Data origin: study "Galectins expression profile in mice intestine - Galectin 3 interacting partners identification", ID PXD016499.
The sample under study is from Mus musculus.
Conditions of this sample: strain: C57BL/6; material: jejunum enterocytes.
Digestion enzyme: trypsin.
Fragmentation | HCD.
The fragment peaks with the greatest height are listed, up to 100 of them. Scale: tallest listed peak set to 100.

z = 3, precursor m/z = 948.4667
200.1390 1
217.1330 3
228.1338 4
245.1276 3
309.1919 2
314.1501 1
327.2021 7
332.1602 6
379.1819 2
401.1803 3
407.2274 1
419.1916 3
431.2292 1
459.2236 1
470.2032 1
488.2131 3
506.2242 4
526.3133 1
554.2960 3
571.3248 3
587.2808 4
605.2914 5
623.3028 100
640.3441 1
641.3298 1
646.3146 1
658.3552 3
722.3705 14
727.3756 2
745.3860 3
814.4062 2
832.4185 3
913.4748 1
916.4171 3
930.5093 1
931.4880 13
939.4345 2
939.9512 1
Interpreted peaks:
745.39 b14-H2O++
Proposed peptide: NPAVVLHGYEAVKEAFTDHGEEFAGR
Match confidence: low, 55%
Competing matches: EQLSLQGPEAYYYLNQGGAC[+57.0215]RLQGK (very low, 10%)
The fragments do not clearly separate these candidates.
Precursor neutral mass: 2842.378 Da